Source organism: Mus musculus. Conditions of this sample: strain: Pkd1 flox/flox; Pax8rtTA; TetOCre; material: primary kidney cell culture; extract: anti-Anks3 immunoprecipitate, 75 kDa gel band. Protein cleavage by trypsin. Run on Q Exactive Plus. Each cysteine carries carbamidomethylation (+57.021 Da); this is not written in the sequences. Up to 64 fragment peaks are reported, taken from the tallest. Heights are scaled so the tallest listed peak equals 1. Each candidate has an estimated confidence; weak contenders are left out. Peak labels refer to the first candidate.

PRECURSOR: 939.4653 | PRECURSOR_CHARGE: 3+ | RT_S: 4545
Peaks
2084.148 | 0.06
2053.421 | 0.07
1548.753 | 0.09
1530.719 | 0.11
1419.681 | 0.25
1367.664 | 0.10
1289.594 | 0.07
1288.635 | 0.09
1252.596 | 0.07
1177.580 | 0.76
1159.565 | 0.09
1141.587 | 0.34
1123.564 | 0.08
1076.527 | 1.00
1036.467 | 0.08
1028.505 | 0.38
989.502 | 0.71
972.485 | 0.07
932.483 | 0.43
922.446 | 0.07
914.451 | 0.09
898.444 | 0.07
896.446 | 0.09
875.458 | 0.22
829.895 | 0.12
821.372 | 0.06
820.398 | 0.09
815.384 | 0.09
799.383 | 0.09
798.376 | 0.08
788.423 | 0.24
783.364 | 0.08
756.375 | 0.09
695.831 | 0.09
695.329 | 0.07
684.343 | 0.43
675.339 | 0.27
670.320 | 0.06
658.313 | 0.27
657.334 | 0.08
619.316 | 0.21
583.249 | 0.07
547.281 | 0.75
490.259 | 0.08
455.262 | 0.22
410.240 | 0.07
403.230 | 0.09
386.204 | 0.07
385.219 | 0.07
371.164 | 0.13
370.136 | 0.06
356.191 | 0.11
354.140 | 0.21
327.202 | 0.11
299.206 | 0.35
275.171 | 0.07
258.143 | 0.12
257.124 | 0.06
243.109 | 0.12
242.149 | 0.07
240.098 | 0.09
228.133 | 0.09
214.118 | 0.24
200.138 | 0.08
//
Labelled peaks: 275.17 -> y2 +QK, 403.23 -> y3 +Q, 490.26 -> y4 +S, 547.28 -> y5 +G, 675.34 -> y6 +Q, 788.42 -> y7 +L, 875.46 -> y8 +S, 932.48 -> y9 +G, 989.50 -> y10 +G, 1076.53 -> y11 +S, 1177.58 -> y12 +T, 1419.68 -> y14 +NQ, 214.12 -> b3 +VGG, 327.20 -> b4 +L, 455.26 -> b5 +Q, 914.45 -> b10, 1028.51 -> b11 +N, 1141.59 -> b12 +I, 258.14 -> y2-NH3, 385.22 -> y3-H2O, 386.20 -> y3-NH3, 657.33 -> y6-H2O, 658.31 -> y6-NH3, 972.49 -> y10-NH3, 1159.57 -> y12-H2O, 1288.64 -> y13-NH3, 1530.72 -> y15-NH3, 829.90 -> y16-NH3^2+, 783.36 -> b9-H2O, 896.45 -> b10-H2O, 1123.56 -> b12-H2O, 1252.60 -> b13-NH3, 299.21 -> a4, 200.14 -> internal-LN-CO, 228.13 -> internal-LN, 242.15 -> internal-LQ, 243.11 -> internal-QN, 257.12 -> internal-QQ, 356.19 -> internal-NIQ
First choice: VGGLQGSDSLNIQQNQTSGGSLQGSQQK, probability 99%
Calculated mass: 2815.3696 Da
Explained intensity: 77%
Bonds covered: 18 of 27
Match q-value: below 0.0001
Order not fixed by the main ion series: V1-G3, G6-L10, N15-Q16, Q27-K28